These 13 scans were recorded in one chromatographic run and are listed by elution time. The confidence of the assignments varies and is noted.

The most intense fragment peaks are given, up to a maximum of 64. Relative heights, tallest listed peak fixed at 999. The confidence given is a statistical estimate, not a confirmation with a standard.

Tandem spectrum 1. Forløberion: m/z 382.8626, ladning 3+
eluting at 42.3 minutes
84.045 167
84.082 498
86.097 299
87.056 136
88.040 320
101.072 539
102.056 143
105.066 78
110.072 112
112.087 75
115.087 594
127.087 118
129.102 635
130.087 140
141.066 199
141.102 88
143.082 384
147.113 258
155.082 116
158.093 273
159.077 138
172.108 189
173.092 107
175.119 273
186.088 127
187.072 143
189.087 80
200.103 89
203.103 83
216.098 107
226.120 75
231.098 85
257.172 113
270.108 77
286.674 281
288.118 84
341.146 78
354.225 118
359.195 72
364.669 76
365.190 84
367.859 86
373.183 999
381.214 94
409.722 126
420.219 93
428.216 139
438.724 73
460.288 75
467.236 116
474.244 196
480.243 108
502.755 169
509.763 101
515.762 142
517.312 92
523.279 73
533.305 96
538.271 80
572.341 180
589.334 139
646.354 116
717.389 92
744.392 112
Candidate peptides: no confident match
Measured neutral mass: 1145.566 Da

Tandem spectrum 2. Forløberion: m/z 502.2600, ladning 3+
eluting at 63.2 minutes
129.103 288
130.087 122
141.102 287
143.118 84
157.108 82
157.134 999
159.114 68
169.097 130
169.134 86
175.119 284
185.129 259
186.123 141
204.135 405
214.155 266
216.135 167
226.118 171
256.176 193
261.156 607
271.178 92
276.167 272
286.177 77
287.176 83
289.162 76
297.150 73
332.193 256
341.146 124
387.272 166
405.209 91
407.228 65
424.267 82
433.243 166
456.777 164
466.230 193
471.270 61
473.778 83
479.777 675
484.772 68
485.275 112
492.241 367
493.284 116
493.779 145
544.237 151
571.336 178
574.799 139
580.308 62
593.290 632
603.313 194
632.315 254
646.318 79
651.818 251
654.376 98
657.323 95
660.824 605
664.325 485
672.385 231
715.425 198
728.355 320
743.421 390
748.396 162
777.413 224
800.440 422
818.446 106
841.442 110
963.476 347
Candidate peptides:
#1 AIDGK(cam)GEIATSETR: 60%
#2 AIDGKGE(cam)IATSETR: 10%
#3 something else: 30%
These differ only in where the modification sits.
Measured neutral mass: 1503.758 Da
Matched peaks (first sequence): {"157.108": "y1-H2O", "157.134": "a2", "175.119": "y1", "185.129": "b2", "276.167": "y2", "286.177": "int IAT", "297.150": "y5++", "405.209": "y3", "485.275": "int K(cam)GEI", "492.241": "y4", "574.799": "y10++", "593.290": "y5", "603.313": "y11++", "646.318": "y6-H2O", "651.818": "y12-H2O++", "660.824": "y12++", "664.325": "y6", "728.355": "b7", "777.413": "y7", "841.442": "b8", "963.476": "y9"}

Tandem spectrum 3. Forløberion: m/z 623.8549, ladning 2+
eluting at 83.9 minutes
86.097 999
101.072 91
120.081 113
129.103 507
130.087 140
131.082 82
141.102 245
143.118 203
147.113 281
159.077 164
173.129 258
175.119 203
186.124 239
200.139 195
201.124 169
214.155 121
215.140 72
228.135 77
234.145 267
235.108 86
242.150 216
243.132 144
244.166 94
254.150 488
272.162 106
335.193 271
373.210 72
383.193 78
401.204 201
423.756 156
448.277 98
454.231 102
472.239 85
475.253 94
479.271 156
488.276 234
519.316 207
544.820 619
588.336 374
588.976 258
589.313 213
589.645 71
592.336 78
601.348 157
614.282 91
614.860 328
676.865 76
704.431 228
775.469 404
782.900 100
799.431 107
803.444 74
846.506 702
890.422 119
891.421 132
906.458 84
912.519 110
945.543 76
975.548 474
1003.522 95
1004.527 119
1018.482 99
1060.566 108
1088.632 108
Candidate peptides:
#1 ASLEAAK(cam)ALTSK: 90%
Calculated monoisotopic mass: 1245.6929 Da; Bond coverage: 11 of 11; Measured neutral mass: 1245.695 Da
Matched peaks: {"86.097": "imm. L/I", "129.103": "y1-H2O", "130.087": "y1-NH3", "131.082": "a2", "147.113": "y1", "159.077": "b2", "173.129": "int SL-CO", "201.124": "int SL", "215.140": "int LT", "234.145": "y2", "244.166": "a3", "254.150": "b3-H2O", "272.162": "b3", "335.193": "y3", "373.210": "a4", "383.193": "b4-H2O", "401.204": "b4", "423.756": "y8++", "448.277": "y4", "454.231": "b5-H2O", "472.239": "b5", "479.271": "y9-H2O++", "488.276": "y9++", "519.316": "y5", "544.820": "y10++", "588.336": "y11++", "704.431": "y6", "775.469": "y7", "799.431": "b8", "846.506": "y8", "912.519": "b9", "975.548": "y9", "1088.632": "y10"}

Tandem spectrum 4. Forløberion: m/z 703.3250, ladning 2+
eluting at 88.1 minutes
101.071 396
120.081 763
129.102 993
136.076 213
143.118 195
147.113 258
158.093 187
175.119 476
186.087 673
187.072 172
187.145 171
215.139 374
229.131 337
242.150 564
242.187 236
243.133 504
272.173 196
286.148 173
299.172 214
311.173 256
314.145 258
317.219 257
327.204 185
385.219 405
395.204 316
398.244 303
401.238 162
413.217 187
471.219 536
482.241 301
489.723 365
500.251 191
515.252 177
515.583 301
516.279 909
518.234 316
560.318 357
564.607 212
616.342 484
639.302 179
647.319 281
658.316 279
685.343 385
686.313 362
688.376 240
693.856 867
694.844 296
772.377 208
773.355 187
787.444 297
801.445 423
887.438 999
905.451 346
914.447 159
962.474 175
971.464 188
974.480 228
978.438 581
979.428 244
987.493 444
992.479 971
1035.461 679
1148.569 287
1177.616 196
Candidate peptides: no peptide assigned
Measured neutral mass: 1404.635 Da

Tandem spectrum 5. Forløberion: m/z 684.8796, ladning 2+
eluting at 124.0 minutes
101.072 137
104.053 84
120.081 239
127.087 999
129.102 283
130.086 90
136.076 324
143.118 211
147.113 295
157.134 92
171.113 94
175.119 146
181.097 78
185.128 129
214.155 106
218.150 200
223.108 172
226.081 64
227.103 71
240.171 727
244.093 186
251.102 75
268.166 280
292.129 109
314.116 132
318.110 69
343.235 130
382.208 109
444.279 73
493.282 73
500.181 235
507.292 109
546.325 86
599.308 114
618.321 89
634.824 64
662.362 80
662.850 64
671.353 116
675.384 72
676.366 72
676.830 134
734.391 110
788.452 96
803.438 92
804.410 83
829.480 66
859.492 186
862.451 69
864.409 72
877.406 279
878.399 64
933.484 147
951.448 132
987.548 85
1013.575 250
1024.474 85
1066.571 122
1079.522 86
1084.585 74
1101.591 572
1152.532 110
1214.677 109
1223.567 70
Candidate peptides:
#1 APVNQAEIQASIK: 75%
#2 something else: 25%
Measured neutral mass: 1367.745 Da
Matched peaks: {"101.072": "imm. Q", "129.102": "y1-H2O", "130.086": "y1-NH3", "147.113": "y1", "240.171": "a3", "268.166": "b3", "382.208": "b4", "546.325": "y5", "676.366": "precursor-NH3++", "788.452": "y7", "859.492": "y8", "933.484": "b9-H2O", "987.548": "y9", "1101.591": "y10"}

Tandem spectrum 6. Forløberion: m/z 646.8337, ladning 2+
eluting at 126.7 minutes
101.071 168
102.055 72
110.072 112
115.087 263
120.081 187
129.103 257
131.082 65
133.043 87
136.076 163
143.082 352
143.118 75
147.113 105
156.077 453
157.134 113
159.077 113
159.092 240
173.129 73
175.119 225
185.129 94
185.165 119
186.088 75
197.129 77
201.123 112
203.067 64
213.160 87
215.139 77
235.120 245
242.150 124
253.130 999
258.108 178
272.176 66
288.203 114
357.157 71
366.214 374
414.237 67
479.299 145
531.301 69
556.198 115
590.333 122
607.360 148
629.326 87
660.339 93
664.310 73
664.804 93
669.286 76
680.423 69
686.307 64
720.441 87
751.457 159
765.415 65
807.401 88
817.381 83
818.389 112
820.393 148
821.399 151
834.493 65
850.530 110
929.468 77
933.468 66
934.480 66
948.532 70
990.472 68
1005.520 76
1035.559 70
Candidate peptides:
#1 AADSNNLQILPH: 99%
Calculated monoisotopic mass: 1291.6521 Da; Bond coverage: 10 of 11; Measured neutral mass: 1291.653 Da; Peptide ends: one end was not made by the enzyme
Matched peaks: {"101.071": "imm. Q", "110.072": "imm. H", "115.087": "a2", "143.082": "b2", "156.077": "y1", "203.067": "int DS", "235.120": "y2-H2O", "242.150": "int LQ", "253.130": "y2", "258.108": "b3", "366.214": "y3", "479.299": "y4", "556.198": "b6-NH3", "590.333": "y5-NH3", "607.360": "y5", "669.286": "b7-NH3", "686.307": "b7", "720.441": "y6", "834.493": "y7", "948.532": "y8", "1035.559": "y9"}

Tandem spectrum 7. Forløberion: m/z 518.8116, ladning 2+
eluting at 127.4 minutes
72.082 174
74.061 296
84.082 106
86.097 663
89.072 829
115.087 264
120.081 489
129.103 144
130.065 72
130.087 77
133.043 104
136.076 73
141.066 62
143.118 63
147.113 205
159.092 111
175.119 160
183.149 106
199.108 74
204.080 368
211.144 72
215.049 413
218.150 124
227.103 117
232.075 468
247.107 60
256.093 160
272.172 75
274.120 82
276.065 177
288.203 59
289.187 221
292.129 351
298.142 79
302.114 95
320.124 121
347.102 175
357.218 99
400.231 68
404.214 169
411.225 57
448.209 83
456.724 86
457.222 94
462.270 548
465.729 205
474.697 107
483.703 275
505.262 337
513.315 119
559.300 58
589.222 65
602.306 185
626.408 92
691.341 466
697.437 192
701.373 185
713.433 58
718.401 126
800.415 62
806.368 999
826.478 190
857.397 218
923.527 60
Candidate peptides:
#1 LPEALLQPR: 99%
Calculated monoisotopic mass: 1035.6077 Da; Bond coverage: 8 of 8; Measured neutral mass: 1035.609 Da; Peptide ends: one end was not made by the enzyme
Matched peaks: {"86.097": "imm. L/I", "175.119": "y1", "183.149": "a2", "211.144": "b2", "272.172": "y2", "400.231": "y3", "411.225": "b4", "462.270": "y8++", "513.315": "y4", "697.437": "y6", "826.478": "y7", "923.527": "y8"}

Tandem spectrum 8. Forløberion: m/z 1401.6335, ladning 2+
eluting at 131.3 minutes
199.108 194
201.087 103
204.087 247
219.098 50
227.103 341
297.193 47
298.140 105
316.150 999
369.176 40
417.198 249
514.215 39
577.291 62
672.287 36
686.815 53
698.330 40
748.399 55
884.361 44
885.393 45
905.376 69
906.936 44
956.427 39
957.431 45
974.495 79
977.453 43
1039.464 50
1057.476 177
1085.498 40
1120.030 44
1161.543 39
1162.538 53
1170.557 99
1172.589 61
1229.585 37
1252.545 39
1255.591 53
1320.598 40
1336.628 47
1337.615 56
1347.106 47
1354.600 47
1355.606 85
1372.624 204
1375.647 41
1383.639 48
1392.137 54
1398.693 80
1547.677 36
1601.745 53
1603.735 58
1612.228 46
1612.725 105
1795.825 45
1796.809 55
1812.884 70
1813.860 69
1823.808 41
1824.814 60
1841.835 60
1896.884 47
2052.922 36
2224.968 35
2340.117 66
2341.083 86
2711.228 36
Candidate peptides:
#1 LADC(cam)SSRDPSESEIYIVEGDSAGGSAK as its M+2 isotope: 60%
#2 something else: 40%
Measured neutral mass: 2801.252 Da (M+2 peak)
Matched peaks: {"577.291": "y7", "905.376": "b8", "977.453": "y11", "1162.538": "y23-NH3++", "1547.677": "b14", "1795.825": "a16", "1823.808": "b16", "1824.814": "b16 isotope", "2341.083": "y23"}

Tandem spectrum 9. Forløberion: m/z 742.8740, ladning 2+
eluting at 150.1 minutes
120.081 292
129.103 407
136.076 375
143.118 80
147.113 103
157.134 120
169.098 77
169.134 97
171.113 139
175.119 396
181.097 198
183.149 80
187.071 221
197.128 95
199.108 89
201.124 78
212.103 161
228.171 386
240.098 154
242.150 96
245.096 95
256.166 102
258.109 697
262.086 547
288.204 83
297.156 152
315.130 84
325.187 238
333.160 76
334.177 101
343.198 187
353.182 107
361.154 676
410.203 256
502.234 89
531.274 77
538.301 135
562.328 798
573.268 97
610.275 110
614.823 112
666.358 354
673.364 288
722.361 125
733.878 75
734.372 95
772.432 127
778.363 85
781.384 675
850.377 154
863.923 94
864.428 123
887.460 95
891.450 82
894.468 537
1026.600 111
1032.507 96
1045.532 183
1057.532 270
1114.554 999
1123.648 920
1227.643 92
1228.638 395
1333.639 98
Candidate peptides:
#1 EGAIGYLN(deam)QSYIR: 95%
#2 EGAIGYLNQ(deam)SYIR: 5%
These differ only in where the modification sits.
Calculated monoisotopic mass: 1483.7307 Da; Bond coverage: 10 of 12; Measured neutral mass: 1483.733 Da
Matched peaks (first sequence): {"136.076": "imm. Y", "175.119": "y1", "187.071": "b2", "240.098": "b3-H2O", "242.150": "int GAI", "258.109": "b3", "288.204": "y2", "334.177": "int IGY", "353.182": "b4-H2O", "410.203": "b5-H2O", "538.301": "y4", "573.268": "b6-H2O", "666.358": "y5", "781.384": "y6", "894.468": "y7", "1057.532": "y8", "1114.554": "y9", "1227.643": "y10"}

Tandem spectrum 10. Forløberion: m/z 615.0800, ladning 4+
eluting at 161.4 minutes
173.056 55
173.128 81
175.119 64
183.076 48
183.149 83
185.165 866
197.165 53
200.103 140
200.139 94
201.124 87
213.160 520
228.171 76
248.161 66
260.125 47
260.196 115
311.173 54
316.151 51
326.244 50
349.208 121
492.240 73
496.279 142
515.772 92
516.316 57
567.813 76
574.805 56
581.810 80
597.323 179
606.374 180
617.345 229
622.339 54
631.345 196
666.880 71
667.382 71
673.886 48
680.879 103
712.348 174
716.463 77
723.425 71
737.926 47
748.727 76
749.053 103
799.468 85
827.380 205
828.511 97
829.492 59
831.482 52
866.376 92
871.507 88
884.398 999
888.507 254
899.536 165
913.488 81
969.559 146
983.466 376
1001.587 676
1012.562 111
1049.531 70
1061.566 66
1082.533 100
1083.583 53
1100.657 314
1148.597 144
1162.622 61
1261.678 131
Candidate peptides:
#1 LVLSDFNKKDTLVVGDDTFTTK as its M+1 isotope: 99%
Calculated monoisotopic mass: 2455.2846 Da; Bond coverage: 12 of 21; Measured neutral mass: 2456.291 Da (M+1 peak)
Matched peaks: {"173.056": "int GD", "173.128": "int LS-CO", "185.165": "a2", "201.124": "int LS", "213.160": "b2", "248.161": "y2", "316.151": "int LSD", "326.244": "b3", "349.208": "y3", "492.240": "y9++", "496.279": "y4", "597.323": "y5", "622.339": "b11-H2O++", "631.345": "b11++", "712.348": "y6", "748.727": "y20+++", "827.380": "y7", "884.398": "y8", "983.466": "y9", "1082.533": "y10", "1261.678": "b11"}

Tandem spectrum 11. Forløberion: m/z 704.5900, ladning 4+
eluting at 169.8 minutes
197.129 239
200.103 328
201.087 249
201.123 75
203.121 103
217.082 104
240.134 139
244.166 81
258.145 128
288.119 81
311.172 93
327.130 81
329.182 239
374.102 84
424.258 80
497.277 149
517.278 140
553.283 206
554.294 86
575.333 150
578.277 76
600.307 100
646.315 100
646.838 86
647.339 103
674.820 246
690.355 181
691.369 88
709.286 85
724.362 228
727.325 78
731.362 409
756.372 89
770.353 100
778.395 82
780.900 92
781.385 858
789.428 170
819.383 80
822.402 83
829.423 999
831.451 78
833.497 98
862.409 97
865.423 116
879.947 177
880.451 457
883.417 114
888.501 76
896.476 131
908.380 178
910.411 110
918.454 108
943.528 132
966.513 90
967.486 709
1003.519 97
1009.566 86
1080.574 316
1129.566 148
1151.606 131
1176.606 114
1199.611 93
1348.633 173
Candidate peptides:
#1 AQFGIEM(ox)DFTPVIGC(cam)QDVVDYHKK as its M+2 isotope: 99%
Calculated monoisotopic mass: 2812.3200 Da; Bond coverage: 14 of 23; Measured neutral mass: 2814.331 Da (M+2 peak)
Matched peaks: {"200.103": "b2", "517.278": "b5", "553.283": "y14+++", "575.333": "y4", "646.315": "b6", "674.820": "y11++", "690.355": "y5", "731.362": "y12++", "780.900": "y13++", "789.428": "y6", "829.423": "y14++", "879.947": "y15++", "880.451": "y15++ isotope", "888.501": "y7", "908.380": "b8", "1003.519": "y8", "1348.633": "y11"}

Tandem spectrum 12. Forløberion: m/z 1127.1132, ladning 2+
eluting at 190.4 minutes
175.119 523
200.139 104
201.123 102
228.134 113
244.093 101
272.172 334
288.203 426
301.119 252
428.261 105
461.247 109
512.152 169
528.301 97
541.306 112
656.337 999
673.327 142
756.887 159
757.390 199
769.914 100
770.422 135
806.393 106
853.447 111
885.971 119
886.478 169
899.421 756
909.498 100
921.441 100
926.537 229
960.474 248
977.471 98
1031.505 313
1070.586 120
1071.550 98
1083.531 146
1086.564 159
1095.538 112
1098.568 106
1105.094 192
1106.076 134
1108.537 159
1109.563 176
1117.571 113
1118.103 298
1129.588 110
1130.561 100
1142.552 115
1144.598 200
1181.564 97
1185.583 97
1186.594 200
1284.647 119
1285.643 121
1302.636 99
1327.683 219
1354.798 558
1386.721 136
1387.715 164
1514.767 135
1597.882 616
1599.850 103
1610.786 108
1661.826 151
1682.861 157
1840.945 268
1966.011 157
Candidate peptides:
#1 (cam)-VRVEDAGDTTLLPGELIELR: 25%
#2 VRVE(cam)DAGDTTLLPGELIELR: 5%
#3 something else: 70%
These differ only in where the modification sits.
Measured neutral mass: 2252.212 Da
Matched peaks (first sequence): {"175.119": "y1", "244.093": "int DAG", "288.203": "y2", "541.306": "b4", "656.337": "b5", "853.447": "b16-H2O++", "899.421": "b8", "909.498": "y8-NH3", "926.537": "y8", "1118.103": "precursor-H2O++", "1327.683": "b12", "1354.798": "y12", "1597.882": "y15", "1966.011": "b18"}

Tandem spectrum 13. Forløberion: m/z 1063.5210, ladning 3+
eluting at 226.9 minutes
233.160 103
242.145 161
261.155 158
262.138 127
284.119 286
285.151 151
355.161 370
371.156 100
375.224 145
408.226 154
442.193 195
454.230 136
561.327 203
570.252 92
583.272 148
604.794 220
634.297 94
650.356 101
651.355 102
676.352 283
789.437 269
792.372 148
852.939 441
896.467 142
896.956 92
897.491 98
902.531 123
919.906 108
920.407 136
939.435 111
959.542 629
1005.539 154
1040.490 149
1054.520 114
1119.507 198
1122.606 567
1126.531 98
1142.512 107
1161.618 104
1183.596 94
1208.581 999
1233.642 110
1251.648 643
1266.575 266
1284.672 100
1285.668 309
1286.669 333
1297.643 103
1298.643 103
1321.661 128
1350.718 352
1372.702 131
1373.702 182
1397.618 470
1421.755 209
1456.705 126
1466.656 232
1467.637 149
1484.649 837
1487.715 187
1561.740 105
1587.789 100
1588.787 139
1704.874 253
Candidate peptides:
#1 GILN(deam)GIDLEAWNPQTDGALPATFSADDLSGK as its M+1 isotope: 85%
#2 something else: 15%
Calculated monoisotopic mass: 3186.5357 Da; Bond coverage: 8 of 30; Measured neutral mass: 3187.541 Da (M+1 peak)
Matched peaks: {"604.794": "y12++", "634.297": "y6", "792.372": "y8", "939.435": "y9", "1040.490": "y10", "1183.596": "b11", "1208.581": "y12", "1297.643": "b12", "1298.643": "b12 isotope", "1321.661": "y13"}

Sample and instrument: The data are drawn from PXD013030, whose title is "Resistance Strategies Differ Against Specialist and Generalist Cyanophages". Experimental condition: organism: Synechococcus; treatment: cyanophage infection. The peptides result from digestion with trypsin. Mass spectrometer: Q Exactive. Fragmentation method: HCD.